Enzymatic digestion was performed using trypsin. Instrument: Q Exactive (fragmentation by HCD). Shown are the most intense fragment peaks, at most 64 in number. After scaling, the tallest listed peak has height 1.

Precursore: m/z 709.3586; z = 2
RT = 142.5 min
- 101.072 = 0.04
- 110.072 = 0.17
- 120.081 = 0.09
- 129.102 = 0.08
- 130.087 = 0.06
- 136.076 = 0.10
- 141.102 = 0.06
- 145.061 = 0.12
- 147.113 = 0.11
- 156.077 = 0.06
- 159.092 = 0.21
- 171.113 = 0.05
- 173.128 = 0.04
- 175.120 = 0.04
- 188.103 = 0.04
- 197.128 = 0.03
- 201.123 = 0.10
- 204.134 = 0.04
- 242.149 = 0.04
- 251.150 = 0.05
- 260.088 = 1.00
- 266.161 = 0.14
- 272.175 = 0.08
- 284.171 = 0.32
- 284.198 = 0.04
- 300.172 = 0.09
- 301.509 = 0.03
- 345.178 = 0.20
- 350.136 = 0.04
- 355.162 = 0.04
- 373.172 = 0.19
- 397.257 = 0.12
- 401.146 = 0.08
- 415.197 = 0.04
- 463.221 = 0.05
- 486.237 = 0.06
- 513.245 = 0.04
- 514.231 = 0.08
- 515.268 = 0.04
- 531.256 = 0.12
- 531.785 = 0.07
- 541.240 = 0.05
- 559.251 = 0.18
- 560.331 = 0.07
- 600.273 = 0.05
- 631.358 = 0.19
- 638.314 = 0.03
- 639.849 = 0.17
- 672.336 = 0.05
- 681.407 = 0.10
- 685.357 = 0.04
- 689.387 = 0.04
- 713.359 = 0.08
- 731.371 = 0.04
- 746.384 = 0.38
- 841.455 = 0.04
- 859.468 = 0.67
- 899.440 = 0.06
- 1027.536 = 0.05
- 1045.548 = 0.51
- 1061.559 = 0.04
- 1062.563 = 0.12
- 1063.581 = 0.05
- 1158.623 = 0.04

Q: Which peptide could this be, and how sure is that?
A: SGDLWLDAYLHK
ID confidence: 99%
Next best: nothing close

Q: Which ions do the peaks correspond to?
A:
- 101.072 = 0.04 [n/a]
- 110.072 = 0.17 [imm(H)]
- 120.081 = 0.09 [n/a]
- 129.102 = 0.08 [y1-H2O]
- 130.087 = 0.06 [y1-NH3]
- 136.076 = 0.10 [imm(Y)]
- 141.102 = 0.06 [n/a]
- 145.061 = 0.12 [b2]
- 147.113 = 0.11 [y1]
- 156.077 = 0.06 [n/a]
- 159.092 = 0.21 [imm(W)]
- 171.113 = 0.05 [n/a]
- 173.128 = 0.04 [n/a]
- 175.120 = 0.04 [n/a]
- 188.103 = 0.04 [n/a]
- 197.128 = 0.03 [n/a]
- 201.123 = 0.10 [n/a]
- 204.134 = 0.04 [n/a]
- 242.149 = 0.04 [n/a]
- 251.150 = 0.05 [internal-LH]
- 260.088 = 1.00 [b3]
- 266.161 = 0.14 [y2-H2O]
- 272.175 = 0.08 [internal-LW-CO]
- 284.171 = 0.32 [y2]
- 284.198 = 0.04 [n/a]
- 300.172 = 0.09 [internal-LW]
- 301.509 = 0.03 [n/a]
- 345.178 = 0.20 [a4]
- 350.136 = 0.04 [internal-DAY]
- 355.162 = 0.04 [b4-H2O]
- 373.172 = 0.19 [b4]
- 397.257 = 0.12 [y3]
- 401.146 = 0.08 [n/a]
- 415.197 = 0.04 [internal-DLW]
- 463.221 = 0.05 [internal-LDAY]
- 486.237 = 0.06 [internal-WLDA]
- 513.245 = 0.04 [n/a]
- 514.231 = 0.08 [n/a]
- 515.268 = 0.04 [n/a]
- 531.256 = 0.12 [a5]
- 531.785 = 0.07 [n/a]
- 541.240 = 0.05 [b5-H2O]
- 559.251 = 0.18 [b5]
- 560.331 = 0.07 [n/a]
- 600.273 = 0.05 [n/a]
- 631.358 = 0.19 [y5]
- 638.314 = 0.03 [n/a]
- 639.849 = 0.17 [n/a]
- 672.336 = 0.05 [b6]
- 681.407 = 0.10 [n/a]
- 685.357 = 0.04 [n/a]
- 689.387 = 0.04 [n/a]
- 713.359 = 0.08 [n/a]
- 731.371 = 0.04 [n/a]
- 746.384 = 0.38 [y6]
- 841.455 = 0.04 [y7-H2O]
- 859.468 = 0.67 [y7]
- 899.440 = 0.06 [n/a]
- 1027.536 = 0.05 [y8-H2O]
- 1045.548 = 0.51 [y8]
- 1061.559 = 0.04 [n/a]
- 1062.563 = 0.12 [n/a]
- 1063.581 = 0.05 [n/a]
- 1158.623 = 0.04 [y9]

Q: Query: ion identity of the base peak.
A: That's b3 at m/z 260.088, in other words the first 3 residues (SGD), charge 1+.